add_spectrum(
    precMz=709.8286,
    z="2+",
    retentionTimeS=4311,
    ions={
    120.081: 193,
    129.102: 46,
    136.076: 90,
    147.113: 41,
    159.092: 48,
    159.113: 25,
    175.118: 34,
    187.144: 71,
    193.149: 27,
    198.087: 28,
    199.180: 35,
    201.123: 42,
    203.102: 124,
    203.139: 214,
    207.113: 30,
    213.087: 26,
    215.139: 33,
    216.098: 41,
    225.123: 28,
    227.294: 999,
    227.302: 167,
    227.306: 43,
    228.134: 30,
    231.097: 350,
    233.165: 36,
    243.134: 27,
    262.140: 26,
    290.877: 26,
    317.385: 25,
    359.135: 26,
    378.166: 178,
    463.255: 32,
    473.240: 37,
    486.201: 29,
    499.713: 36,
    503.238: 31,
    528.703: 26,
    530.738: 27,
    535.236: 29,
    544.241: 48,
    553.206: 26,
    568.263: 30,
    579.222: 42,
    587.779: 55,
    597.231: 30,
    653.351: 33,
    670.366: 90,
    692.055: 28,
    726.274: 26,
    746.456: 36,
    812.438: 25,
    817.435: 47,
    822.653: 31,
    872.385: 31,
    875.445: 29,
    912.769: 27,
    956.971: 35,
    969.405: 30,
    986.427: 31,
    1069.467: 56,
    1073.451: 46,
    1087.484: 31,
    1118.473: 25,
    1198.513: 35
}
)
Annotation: y2 +LA = 203.139 | b2 +TE = 231.097 | b3 +F = 378.166 | b7 = 872.385 | b8 +N = 986.427 | b9 +T = 1087.484 | b2-18 = 213.087 | b4-18 = 473.240 | b8-17 = 969.405 | b9-18 = 1069.467 | b10-18 = 1198.513 | a2 = 203.102 | imm(F) = 120.081
ID: TEFLSFM(ox)NTELA
Certainty: secure
Modified residues: oxidation on M7 | Molecular formula: C63H95N13O22S | Calculated mass: 1417.6435 Da | Intensity explained: 31% | From protein: Protein S100-A11 (S100A11, P31949) | Location: 37-48 | Organism: Homo sapiens | Observed mass: 1417.643 Da | Specificity: one end was not made by the enzyme | Residues the ladder does not order: T1-E2, L4-M7, L11-A12

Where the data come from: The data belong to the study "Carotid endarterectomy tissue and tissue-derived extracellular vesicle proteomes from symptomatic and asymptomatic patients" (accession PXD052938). The sample derives from Homo sapiens. Digestion enzyme: trypsin. Fragmentation was carried out by HCD, with Orbitrap Exploris 480 as the instrument.